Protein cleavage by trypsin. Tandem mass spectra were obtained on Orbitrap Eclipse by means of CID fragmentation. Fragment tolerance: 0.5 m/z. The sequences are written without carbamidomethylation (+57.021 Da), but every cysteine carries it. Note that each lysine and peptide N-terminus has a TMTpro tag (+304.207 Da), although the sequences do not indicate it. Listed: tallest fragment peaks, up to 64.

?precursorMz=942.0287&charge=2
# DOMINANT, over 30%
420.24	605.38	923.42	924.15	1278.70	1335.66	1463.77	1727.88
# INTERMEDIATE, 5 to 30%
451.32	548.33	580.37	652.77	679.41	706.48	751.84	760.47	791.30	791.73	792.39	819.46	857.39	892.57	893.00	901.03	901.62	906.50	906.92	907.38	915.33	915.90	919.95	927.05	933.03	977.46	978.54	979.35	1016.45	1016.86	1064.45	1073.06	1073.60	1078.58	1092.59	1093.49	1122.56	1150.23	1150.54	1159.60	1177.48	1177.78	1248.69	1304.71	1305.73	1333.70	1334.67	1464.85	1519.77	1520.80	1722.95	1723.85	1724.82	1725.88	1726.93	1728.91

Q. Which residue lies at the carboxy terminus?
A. Lysine [K].

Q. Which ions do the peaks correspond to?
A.
1463.77 y12
420.24 b1
605.38 y3
1278.70 b10
1335.66 y10 or b11
548.33 y2 or b3
706.48 y4
1092.59 y7
906.50 y6
791.30 b6
451.32 y1
933.03 precursor-H2O²⁺
977.46 b7
1464.85 y12+i
1177.48 b9
819.46 y5
1159.60 b9-H2O
1093.49 y7+i
1248.69 y9
1064.45 b8

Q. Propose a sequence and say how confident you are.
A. DGASGVWSLTGPK
Probability: 99%